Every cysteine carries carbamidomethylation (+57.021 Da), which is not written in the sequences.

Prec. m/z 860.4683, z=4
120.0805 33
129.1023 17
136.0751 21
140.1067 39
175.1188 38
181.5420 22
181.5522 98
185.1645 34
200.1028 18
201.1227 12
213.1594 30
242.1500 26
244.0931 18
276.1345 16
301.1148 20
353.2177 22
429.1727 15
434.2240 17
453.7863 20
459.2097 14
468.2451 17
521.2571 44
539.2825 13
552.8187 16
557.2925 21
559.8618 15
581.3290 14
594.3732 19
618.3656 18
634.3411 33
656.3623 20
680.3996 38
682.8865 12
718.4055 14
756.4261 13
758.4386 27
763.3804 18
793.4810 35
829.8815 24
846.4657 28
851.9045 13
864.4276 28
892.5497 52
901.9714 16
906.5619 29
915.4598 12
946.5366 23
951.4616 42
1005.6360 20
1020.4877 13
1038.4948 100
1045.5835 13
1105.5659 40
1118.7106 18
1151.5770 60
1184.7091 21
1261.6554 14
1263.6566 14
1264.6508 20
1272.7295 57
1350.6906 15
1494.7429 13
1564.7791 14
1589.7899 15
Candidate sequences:
  IVPAK[Propionyl]DLVLLSEIEVAQANDIISSTEISSAEK [fairly confident, 85%]
Calculated monoisotopic mass: 3437.8393 Da; Precursor error: +1.4 ppm; Cleavages seen: 16 of 31; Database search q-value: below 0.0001; Taxon: Homo sapiens; Measured neutral mass: 3437.844 Da
Fragment assignments: 434.22 y4; 521.26 y5; 634.34 y6; 763.38 y7; 864.43 y8; 951.46 y9; 1038.49 y10; 1151.58 y11; 1264.65 y12; 1564.78 y15; 213.16 b2; 680.40 b6; 793.48 b7; 892.55 b8; 1005.64 b9; 1118.71 b10; 559.86 b10^2; 129.10 y1-H2O; 1020.49 y10-H2O; 594.37 b11-H2O^2; 185.16 a2; 301.11 internal AND; 353.22 internal PAK[Propionyl]; 429.17 internal QAND; 459.21 internal SEIE; 468.25 internal PAK[Propionyl]D; 581.33 internal PAK[Propionyl]DL

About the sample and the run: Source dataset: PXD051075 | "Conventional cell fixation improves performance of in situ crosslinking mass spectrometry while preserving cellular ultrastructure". Organisms in this study: Escherichia coli and Homo sapiens. Sample conditions: strain: A549; material: cells; treatment: no fixation; dose: 1 mM labeling reagent; time: 30 min labeling; medium: Ham's F-12K with 10% FBS. The digest was prepared with trypsin. Instrument: Orbitrap Eclipse; fragmentation: HCD.